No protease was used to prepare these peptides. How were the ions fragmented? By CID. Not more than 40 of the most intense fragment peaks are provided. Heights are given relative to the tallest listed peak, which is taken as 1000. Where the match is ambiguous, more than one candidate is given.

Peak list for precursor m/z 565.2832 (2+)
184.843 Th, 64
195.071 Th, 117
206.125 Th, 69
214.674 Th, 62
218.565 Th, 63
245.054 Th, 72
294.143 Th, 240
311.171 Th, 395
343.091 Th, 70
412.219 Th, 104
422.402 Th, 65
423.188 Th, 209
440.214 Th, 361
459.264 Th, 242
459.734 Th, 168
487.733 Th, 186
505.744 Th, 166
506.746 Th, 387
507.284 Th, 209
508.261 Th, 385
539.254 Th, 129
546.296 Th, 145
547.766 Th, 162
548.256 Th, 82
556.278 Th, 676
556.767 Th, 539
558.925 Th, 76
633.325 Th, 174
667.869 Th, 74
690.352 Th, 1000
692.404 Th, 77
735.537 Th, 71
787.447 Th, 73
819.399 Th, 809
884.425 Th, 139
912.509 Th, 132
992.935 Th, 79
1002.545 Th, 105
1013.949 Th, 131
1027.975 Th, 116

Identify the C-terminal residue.
It is valine (V).

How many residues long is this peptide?
Peptide length = 11 residues.

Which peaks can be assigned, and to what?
{"b3-NH3": 294.143, "b3": 311.171, "a4": 412.219, "b4-NH3": 423.188, "b4": 440.214, "y4": 459.264, "y9^2+": 459.734, "b10^2+": 506.746, "y10^2+": 508.261, "y5": 546.296, "prec-H2O^2+": 556.278, "prec-NH3^2+": 556.767, "y6": 633.325, "y7": 690.352, "y8": 819.399, "b9": 884.425}

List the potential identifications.
* NPVEGSSGRQV | near certain